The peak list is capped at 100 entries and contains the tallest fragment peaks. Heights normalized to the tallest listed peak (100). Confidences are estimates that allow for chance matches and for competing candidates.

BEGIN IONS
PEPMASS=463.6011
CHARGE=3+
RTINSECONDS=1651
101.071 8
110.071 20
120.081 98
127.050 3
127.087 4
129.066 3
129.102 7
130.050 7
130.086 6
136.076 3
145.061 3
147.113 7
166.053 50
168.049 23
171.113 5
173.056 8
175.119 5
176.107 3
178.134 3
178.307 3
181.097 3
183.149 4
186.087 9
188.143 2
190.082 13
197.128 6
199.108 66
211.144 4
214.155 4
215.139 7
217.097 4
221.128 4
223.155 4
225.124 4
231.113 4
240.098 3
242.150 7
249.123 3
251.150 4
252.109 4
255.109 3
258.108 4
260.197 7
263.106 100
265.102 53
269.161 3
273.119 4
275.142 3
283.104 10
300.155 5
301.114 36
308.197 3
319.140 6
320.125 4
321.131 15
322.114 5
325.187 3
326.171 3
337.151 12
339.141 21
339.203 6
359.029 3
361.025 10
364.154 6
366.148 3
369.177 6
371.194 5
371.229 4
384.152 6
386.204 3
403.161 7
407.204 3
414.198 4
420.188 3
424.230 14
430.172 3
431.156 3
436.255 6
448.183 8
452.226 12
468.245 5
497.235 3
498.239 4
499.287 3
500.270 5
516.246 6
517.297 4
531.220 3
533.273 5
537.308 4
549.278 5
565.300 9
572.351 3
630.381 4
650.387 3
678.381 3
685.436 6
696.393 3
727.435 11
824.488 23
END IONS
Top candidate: ISNHLPPLQELK
ID confidence: 90%
Modifications: none
Calculated mass: 1387.7823 Da
Share of listed intensity explained: 14%
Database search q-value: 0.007
Peak assignments: 101.071 -> immonium Q, 110.071 -> immonium H, 129.102 -> y1-H2O, 130.086 -> y1-NH3, 147.113 -> y1, 260.197 -> y2, 371.229 -> y3-H2O, 424.230 -> a4, 452.226 -> b4, 499.287 -> y4-H2O, 500.270 -> y4-NH3, 517.297 -> y4, 630.381 -> y5, 727.435 -> y6, 824.488 -> y7

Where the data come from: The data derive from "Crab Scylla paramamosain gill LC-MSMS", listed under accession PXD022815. Organism: Scylla paramamosain. Label-free proteomics of mud crab gills to study responses to low (5 ppt) and high (33 ppt) salinity compared with 25 ppt control, after 6 hours and 10 days of exposure. Three individuals per group were sampled. The protease here was trypsin. Data were collected with HCD fragmentation on Orbitrap Fusion Lumos.